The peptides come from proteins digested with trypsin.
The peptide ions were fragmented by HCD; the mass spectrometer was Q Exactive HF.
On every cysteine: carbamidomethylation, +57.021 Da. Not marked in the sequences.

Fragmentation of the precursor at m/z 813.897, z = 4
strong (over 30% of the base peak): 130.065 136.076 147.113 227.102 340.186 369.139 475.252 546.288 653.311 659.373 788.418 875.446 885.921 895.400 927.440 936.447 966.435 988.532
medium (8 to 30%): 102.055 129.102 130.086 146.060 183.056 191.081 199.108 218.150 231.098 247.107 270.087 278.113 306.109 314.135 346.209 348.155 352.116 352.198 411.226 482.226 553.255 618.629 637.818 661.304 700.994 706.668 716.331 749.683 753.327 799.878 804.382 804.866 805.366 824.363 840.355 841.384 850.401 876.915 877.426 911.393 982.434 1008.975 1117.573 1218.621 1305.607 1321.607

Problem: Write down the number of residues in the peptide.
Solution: Its length is 29 residues.

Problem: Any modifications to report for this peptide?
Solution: Yes. The peptide carries the following: oxidation on M11.

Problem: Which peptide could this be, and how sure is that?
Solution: TLHGLKPPESM[Oxidation]FEDTATYTELSEIAEQAK
Conf.: confident, 99%

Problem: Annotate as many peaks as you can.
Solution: 102.055: imm(E) | 129.102: y1-18 | 130.086: y1-17 | 136.076: imm(Y) | 147.113: y1 | 199.108: int PE-28 | 218.150: y2 | 227.102: int PE | 231.098: int TE | 314.135: int PES | 346.209: y3 | 352.198: b3 | 475.252: y4 | 546.288: y5 | 659.373: y6 | 788.418: y7 | 799.878: b14^2 | 850.401: b15^2 | 875.446: y8 | 876.915: b16-18^2 | 885.921: b16^2 | 927.440: b17-18^2 | 936.447: b17^2 | 988.532: y9 | 1008.975: b18-18^2 | 1117.573: y10 | 1218.621: y11

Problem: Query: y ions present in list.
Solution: y1, y2, y3, y4, y5, y6, y7, y8, y9, y10 and y11.

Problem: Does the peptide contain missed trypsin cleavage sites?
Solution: No site was missed.

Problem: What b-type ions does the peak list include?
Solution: b3, b14, b15, b16 and b17.

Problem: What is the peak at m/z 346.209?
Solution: You are looking at y3 at m/z 346.209, which corresponds to the last 3 residues (QAK), charge 1+.